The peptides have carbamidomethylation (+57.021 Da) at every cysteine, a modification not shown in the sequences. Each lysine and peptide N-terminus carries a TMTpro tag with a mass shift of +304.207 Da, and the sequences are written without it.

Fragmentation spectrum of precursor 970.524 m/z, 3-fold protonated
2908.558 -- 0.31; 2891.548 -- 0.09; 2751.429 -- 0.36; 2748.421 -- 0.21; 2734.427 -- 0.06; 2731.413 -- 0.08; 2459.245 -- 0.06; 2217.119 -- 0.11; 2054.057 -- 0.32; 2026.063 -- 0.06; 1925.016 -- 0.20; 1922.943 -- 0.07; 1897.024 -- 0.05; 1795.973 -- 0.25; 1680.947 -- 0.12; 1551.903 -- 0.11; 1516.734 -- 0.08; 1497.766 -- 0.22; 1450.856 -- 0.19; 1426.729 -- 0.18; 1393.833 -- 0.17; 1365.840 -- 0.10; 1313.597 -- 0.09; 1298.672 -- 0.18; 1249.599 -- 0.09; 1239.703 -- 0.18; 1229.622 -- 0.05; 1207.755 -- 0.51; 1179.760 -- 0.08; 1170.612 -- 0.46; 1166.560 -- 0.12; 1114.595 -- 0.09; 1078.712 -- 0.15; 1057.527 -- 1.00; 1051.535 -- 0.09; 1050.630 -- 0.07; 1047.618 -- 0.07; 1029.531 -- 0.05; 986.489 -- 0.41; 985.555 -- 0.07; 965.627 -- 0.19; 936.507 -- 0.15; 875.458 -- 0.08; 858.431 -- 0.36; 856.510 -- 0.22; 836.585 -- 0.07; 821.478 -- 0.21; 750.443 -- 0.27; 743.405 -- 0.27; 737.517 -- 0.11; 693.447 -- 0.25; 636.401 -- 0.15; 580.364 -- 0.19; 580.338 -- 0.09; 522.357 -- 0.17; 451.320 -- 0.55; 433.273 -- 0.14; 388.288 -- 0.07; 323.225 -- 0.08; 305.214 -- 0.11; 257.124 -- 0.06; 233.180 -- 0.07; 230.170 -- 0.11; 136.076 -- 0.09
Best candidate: KVELEWGTEDEEYLEK (prob. 99%)
Mods: only the fixed ones
Intensity explained: 41%
Backbone bonds with an ion: 15 of 15
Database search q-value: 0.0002
Protein: Histone deacetylase 11 (Hdac11, A0ABK0KYX2)
Stretches of unproven order: none
Peak labels:
  136.076 imm. Y
  305.214 whole tag
  451.320 y1+
  580.364 y2+
  693.447 y3+
  737.517 b1+
  836.585 b2+
  856.510 y4+
  965.627 b3+
  985.555 y5+
  1078.712 b4+
  1114.595 y6+
  1179.760 a5+
  1207.755 b5+
  1229.622 y7+
  1365.840 a6+
  1393.833 b6+
  1450.856 b7+
  1516.734 y10+
  1551.903 b8+
  1680.947 b9+
  1795.973 b10+
  1897.024 a11+
  1925.016 b11+
  2026.063 a12+
  2054.057 b12+
  2217.119 b13+
  2459.245 b15+

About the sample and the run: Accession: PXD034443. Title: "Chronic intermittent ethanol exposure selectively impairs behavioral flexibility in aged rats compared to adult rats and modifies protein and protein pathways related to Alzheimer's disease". The sample under study is from Rattus norvegicus. The sample: material: hippocampus; time: aged (70 weeks old at start); tmt mix: ethanol gavage and water gavage rats; fraction: 20. Digestion was done with trypsin. MS instrument: Q Exactive HF.